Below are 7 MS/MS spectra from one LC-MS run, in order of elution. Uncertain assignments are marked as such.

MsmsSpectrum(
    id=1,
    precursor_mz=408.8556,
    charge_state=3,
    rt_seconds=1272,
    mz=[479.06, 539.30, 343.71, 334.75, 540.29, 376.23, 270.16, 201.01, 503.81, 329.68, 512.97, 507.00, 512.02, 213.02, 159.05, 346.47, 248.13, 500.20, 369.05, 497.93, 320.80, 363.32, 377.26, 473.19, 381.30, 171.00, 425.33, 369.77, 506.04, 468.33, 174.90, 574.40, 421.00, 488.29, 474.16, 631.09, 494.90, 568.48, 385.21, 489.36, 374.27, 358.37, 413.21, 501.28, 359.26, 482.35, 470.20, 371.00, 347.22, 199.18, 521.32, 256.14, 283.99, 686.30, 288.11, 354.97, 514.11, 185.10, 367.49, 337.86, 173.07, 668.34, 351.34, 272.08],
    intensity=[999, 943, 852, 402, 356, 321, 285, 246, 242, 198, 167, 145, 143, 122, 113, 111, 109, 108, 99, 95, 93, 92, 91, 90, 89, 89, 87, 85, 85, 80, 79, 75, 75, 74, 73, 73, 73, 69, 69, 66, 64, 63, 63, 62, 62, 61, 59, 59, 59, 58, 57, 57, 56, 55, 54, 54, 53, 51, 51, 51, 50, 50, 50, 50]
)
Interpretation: TE(-18.01)AESWYQTK, 0.45; or T(-18.01)EAESWYQTK, 0.40
The site of the modification is ambiguous.
Fragment annotation, taking the likeliest candidate:
* 248.13 = y2
* 376.23 = y3
* 539.30 = y4
* 270.16 = y4(2+)
* 363.32 = y5(2+)
* 507.00 = y8(2+)
* 213.02 = b2
* 413.21 = b4
* 500.20 = b5
* 686.30 = b6
* 343.71 = b6(2+)
* 425.33 = b7(2+)
* 521.32 = y4-18
* 497.93 = y8-18(2+)
* 334.75 = b6-18(2+)
* 185.10 = a2
* 256.14 = a3
* 159.05 = Imm-W
* 377.26 = y3+i
* 540.29 = y4+i

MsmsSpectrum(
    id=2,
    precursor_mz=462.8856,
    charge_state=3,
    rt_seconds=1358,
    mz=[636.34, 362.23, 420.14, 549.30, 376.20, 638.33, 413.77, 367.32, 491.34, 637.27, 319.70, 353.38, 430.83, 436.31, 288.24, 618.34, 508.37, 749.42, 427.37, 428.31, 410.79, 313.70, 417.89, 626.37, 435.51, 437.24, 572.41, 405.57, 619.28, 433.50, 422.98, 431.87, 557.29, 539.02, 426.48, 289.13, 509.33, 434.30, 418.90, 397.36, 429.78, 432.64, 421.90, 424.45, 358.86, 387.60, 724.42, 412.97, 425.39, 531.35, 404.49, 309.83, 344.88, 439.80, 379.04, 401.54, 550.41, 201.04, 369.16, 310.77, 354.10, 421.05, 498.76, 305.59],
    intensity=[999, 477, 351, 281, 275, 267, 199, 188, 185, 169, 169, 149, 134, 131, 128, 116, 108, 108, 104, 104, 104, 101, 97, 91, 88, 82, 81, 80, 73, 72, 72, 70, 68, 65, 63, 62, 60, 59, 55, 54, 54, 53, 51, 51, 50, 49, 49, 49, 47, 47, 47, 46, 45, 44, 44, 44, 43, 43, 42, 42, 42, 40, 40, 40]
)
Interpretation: (+27.99)-NTKHEISEMNR, 0.75; or NT(+27.99)KHEISEMNR, 0.15
The site of the modification is ambiguous.
Fragment annotation, taking the likeliest candidate:
* 549.30 = y4
* 636.34 = y5
* 749.42 = y6
* 439.80 = y7(2+)
* 508.37 = y8(2+)
* 572.41 = y9(2+)
* 638.33 = b5
* 319.70 = b5(2+)
* 376.20 = b6(2+)
* 618.34 = y5-18
* 491.34 = b4-18
* 410.79 = b7-18(2+)
* 420.14 = y3 or b7(2+)
* 550.41 = y4+i
* 637.27 = y5+i

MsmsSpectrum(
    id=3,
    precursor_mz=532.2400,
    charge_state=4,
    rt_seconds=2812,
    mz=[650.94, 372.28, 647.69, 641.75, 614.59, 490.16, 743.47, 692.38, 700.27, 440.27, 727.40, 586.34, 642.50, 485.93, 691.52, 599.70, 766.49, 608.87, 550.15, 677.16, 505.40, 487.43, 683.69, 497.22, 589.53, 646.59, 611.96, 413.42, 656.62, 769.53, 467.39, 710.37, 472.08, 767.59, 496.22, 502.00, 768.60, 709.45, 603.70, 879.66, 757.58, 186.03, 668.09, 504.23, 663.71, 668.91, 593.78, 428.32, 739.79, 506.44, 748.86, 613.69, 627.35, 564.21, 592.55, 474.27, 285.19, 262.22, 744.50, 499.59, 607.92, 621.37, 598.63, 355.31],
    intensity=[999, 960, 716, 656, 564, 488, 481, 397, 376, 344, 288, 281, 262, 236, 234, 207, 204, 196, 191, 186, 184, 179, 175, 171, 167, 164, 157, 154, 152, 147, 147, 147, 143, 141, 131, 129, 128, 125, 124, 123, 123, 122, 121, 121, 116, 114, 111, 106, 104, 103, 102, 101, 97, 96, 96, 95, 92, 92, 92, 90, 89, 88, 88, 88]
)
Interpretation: GQVGGDVNVEM(+15.99)DAAPGVDLSR with an aluminium ion in place of three protons (+23.958 Da); the site is not settled, 0.90
Fragment annotation:
* 262.22 = y2
* 490.16 = y4
* 589.53 = y5
* 646.59 = y6
* 743.47 = y7
* 372.28 = y7(2+)
* 586.34 = y11(2+)
* 650.94 = y12(2+)
* 700.27 = y13(2+)
* 757.58 = y14(2+)
* 186.03 = b2
* 285.19 = b3
* 727.40 = b8
* 621.37 = b12(2+)
* 692.38 = b14(2+)
* 769.53 = b16(2+)
* 496.22 = b6-18
* 497.22 = b6-17
* 710.37 = b8-17
* 744.50 = y7+i

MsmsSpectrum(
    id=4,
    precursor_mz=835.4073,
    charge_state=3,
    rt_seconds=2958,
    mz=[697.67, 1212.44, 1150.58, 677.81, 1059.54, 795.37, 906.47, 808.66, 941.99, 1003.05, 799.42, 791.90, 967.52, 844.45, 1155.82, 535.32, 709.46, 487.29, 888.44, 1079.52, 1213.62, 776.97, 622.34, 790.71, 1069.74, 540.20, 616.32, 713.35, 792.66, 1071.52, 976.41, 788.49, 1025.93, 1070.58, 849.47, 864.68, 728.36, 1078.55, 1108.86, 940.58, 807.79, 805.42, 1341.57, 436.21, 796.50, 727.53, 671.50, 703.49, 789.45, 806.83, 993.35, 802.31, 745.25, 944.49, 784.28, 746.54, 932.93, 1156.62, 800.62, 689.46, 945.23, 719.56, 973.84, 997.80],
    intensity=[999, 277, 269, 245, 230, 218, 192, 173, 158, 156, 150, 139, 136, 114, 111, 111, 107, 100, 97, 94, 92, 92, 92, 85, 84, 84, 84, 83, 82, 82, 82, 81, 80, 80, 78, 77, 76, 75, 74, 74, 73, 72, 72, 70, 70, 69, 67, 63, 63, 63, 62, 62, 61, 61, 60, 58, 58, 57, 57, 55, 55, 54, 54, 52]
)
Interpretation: ISSVLAGGSC(+47.98)RAPSTYGGGLSVSSSR, 0.80
Fragment annotation:
* 436.21 = y4
* 535.32 = y5
* 622.34 = y6
* 849.47 = y9
* 906.47 = y10
* 677.81 = y14(2+)
* 713.35 = y15(2+)
* 967.52 = y20(2+)
* 1003.05 = y21(2+)
* 1059.54 = y22(2+)
* 1079.52 = b11
* 540.20 = b11(2+)
* 1150.58 = b12
* 941.99 = b20(2+)
* 1078.55 = b23(2+)
* 888.44 = y10-18
* 709.46 = b15-18(2+)
* 932.93 = b20-18(2+)
* 1069.74 = b23-18(2+) or y11

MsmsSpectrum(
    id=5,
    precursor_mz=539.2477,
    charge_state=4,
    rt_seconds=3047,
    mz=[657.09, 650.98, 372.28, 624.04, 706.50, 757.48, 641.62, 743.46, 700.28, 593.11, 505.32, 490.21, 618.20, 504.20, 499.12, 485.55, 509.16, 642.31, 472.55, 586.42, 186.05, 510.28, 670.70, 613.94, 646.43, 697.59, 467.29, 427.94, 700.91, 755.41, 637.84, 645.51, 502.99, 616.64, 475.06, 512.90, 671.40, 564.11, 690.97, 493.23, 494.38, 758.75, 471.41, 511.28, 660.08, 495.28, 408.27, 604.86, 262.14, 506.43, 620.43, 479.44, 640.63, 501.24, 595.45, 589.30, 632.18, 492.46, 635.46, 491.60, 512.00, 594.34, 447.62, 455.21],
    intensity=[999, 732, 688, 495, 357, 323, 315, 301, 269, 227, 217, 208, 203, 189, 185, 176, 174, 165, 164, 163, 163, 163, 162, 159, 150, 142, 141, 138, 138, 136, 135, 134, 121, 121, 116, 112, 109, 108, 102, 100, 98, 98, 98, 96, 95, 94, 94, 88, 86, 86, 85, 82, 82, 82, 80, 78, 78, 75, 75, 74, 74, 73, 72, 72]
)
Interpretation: GQVGGEINVEM(+15.99)DAAPGVDLSR + an aluminium ion in place of three protons (+23.958 Da) (site open), 0.90
Fragment annotation:
* 262.14 = y2
* 490.21 = y4
* 589.30 = y5
* 646.43 = y6
* 743.46 = y7
* 372.28 = y7(2+)
* 512.90 = y10(2+)
* 586.42 = y11(2+)
* 650.98 = y12(2+)
* 700.28 = y13(2+)
* 757.48 = y14(2+)
* 186.05 = b2
* 755.41 = b8
* 492.46 = b10(2+)
* 635.46 = b12(2+)
* 706.50 = b14(2+)

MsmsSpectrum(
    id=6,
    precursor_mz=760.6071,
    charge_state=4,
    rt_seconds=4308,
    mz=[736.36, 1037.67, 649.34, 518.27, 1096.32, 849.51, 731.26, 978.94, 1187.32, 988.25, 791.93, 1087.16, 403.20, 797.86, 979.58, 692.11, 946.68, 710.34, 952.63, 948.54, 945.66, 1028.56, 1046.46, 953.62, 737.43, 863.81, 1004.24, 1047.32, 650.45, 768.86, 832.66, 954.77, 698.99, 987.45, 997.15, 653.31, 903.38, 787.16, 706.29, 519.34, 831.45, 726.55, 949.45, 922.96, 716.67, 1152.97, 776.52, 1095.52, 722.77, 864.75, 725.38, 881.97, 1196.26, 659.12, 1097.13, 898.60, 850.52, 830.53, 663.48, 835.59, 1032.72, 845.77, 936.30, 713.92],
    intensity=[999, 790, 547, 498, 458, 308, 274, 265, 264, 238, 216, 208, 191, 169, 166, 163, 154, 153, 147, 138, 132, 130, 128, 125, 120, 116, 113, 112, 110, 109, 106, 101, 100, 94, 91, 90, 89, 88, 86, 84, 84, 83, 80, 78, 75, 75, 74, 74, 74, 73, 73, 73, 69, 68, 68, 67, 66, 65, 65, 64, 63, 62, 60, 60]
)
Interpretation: ALYDAELSQ(+0.98)MQTHISDTSVVLSMDNNR, 0.45; or ALYDAELSQMQ(+0.98)THISDTSVVLSMDNNR, 0.45
The site of the modification is ambiguous.
Fragment annotation, taking the likeliest candidate:
* 403.20 = y3
* 518.27 = y4
* 649.34 = y5
* 736.36 = y6
* 849.51 = y7
* 948.54 = y8
* 726.55 = y19(3+)
* 663.48 = b6
* 776.52 = b7
* 997.15 = b18(2+)
* 1046.46 = b19(2+)
* 1096.32 = b20(2+)
* 1196.26 = b22(2+)
* 831.45 = y7-18
* 1037.67 = b19-18(2+)
* 1087.16 = b20-18(2+)
* 1187.32 = b22-18(2+)
* 1095.52 = a10
* 519.34 = y4+i
* 650.45 = y5+i
* 737.43 = y6+i
* 850.52 = y7+i
* 949.45 = y8+i

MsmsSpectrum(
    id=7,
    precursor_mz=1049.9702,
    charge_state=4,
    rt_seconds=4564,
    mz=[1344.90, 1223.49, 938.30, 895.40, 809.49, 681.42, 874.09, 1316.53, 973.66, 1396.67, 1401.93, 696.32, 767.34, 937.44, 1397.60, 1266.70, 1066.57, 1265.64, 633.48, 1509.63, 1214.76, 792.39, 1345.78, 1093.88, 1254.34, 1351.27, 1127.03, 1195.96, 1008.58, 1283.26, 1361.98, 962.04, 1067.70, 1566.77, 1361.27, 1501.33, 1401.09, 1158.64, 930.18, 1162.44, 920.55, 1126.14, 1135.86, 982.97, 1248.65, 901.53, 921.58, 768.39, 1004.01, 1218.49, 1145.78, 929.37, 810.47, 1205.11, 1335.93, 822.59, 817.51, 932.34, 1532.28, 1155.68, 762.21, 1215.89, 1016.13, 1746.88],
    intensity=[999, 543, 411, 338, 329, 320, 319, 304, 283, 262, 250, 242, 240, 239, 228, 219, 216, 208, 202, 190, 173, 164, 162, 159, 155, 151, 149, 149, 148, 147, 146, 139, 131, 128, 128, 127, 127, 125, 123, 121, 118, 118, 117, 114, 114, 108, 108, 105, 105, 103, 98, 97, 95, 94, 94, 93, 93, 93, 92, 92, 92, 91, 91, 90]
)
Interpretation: YC(+57.02)MQLAQIQEMIGSVEEQLAQLRC(+47.98)EMEQQNQEYK, 0.85
Precursor error: -2.7 ppm | Explained intensity: 60%
Fragment annotation:
* 681.42 = y5
* 809.49 = y6
* 937.44 = y7
* 1066.57 = y8
* 817.51 = y12(2+)
* 1746.88 = y13
* 874.09 = y13(2+)
* 938.30 = y14(2+)
* 973.66 = y15(2+)
* 1158.64 = y18(2+)
* 1223.49 = y19(2+)
* 1316.53 = y21(2+)
* 1344.90 = y22(2+)
* 1401.09 = y23(2+)
* 696.32 = b5
* 767.34 = b6
* 895.40 = b7
* 1008.58 = b8
* 1265.64 = b10
* 1396.67 = b11
* 1509.63 = b12
* 1566.77 = b13
* 792.39 = y6-17
* 1248.65 = b10-17 or y31(3+)
* 768.39 = b6+i
* 810.47 = y6+i
* 1067.70 = y8+i
* 1397.60 = b11+i

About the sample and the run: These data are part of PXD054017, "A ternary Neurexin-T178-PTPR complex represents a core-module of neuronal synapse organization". Species in the dataset: Mus musculus and Rattus norvegicus. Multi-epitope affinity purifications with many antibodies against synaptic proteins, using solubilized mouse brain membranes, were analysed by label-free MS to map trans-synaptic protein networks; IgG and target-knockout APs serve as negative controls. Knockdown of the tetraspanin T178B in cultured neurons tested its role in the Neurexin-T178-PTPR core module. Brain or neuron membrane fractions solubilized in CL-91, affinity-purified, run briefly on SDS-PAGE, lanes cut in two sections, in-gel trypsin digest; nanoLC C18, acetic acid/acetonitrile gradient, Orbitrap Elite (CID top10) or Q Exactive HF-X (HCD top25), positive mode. The sample: material: brain membrane fraction; genotype: HA-NLGN1 knock-in; treatment: affinity purification with anti-HA-NLGN1; method: Orbitrap Elite, CID top10. Protease used: trypsin. Fragments were measured at unit resolution, so match them within 0.5 m/z.